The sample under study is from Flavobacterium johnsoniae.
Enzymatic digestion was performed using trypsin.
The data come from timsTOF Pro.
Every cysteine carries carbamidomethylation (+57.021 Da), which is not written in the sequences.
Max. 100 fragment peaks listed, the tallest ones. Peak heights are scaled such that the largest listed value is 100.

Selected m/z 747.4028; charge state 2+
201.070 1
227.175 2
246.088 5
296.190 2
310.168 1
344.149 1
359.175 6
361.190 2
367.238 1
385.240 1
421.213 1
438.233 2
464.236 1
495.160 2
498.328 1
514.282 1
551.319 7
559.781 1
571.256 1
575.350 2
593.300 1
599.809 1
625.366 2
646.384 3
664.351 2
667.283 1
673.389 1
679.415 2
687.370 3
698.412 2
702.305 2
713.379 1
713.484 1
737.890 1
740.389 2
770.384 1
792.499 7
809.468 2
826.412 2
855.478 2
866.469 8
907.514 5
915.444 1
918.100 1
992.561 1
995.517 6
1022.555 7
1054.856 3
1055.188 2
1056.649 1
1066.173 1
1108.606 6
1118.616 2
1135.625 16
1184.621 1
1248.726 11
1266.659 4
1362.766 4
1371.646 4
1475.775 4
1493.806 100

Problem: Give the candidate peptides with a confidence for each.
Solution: MNILDDLKLQYK (very high)

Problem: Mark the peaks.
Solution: b2 = 246.088; b3 = 359.175; y3-NH3 = 421.213; y3 = 438.233; y4 = 551.319; y5 = 679.415; b6 = 702.305; y6 = 792.499; y7 = 907.514; y8 = 1022.555; y9-NH3 = 1118.616; y9 = 1135.625; b10 = 1184.621; y10 = 1248.726; y11 = 1362.766; p = 1493.806

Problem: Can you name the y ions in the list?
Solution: y3, y4, y5, y6, y7, y8, y9, y10 and y11.

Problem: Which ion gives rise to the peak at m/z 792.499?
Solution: mz=792.499; ion=y6; description=the last 6 residues (LKLQYK), charge 1+

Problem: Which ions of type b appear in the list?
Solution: b2, b3, b6 and b10.